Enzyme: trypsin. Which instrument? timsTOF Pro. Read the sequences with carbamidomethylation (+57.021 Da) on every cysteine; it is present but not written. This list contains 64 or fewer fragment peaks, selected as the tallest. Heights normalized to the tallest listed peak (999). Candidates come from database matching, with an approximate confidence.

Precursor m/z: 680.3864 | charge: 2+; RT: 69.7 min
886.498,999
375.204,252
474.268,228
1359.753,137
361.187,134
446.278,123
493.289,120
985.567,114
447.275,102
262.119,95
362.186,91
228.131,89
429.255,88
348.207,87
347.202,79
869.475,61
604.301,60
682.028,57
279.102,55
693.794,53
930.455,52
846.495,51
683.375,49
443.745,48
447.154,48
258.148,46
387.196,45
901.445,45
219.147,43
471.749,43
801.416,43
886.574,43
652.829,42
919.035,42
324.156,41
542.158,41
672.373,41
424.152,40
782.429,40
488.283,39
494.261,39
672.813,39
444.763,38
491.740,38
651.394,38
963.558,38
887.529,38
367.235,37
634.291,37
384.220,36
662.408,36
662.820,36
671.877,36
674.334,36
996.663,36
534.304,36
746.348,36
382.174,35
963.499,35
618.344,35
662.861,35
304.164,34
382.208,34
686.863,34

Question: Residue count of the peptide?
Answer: A total of 13 residues.

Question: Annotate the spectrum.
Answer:
ion	m/z
y4	488.283
y8	886.498
y8++	443.745
y9++	493.289
b3	228.131
b4	375.204
b5	474.268
b7	672.373
b10	985.567
y8-NH3	869.475
a5	446.278
precursor-NH3++	671.877
precursor	1359.753
internal-GGF	262.119
internal-GFV	304.164
internal-GGFV	361.187

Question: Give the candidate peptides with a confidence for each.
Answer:
  IGGFVPTSILNNK: 99%